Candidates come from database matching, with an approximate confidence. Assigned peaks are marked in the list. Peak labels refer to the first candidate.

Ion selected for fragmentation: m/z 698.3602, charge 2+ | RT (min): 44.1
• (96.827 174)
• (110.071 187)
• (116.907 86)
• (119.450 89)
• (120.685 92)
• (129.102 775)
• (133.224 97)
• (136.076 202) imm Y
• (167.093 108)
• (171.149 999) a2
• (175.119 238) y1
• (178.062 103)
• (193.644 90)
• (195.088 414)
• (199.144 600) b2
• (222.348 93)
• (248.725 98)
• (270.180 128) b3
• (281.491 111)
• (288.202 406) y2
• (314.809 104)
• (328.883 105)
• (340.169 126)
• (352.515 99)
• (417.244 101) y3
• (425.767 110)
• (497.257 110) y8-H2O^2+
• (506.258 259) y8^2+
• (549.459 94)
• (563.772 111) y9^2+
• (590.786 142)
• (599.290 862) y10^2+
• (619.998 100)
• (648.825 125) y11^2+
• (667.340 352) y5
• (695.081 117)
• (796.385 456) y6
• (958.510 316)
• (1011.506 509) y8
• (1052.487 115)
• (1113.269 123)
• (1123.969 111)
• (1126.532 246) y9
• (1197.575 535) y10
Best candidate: VVAN(+0.98)SKESYELR
Chance of being right: 0.99
Formula: C60H98N16O22
Calculated monoisotopic mass: 1394.7042 Da
Source protein: Large ribosomal subunit protein eL22 (RPL22, P35268)
Protein's organism: Homo sapiens
Observed mass: 1394.706 Da
Order taken from the database: S5-K6, S8-Y9

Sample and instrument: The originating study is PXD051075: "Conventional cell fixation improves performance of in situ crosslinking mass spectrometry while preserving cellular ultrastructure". Species in the dataset: Escherichia coli and Homo sapiens. Conditions of this sample: strain: A549; material: cells; treatment: 4% formaldehyde fixation + 0.1% Triton X-100 permeabilization; dose: 1 mM labeling reagent; time: 30 min labeling; medium: Ham's F-12K with 10% FBS. The enzyme used for digestion was trypsin. Setup: Orbitrap Eclipse, HCD.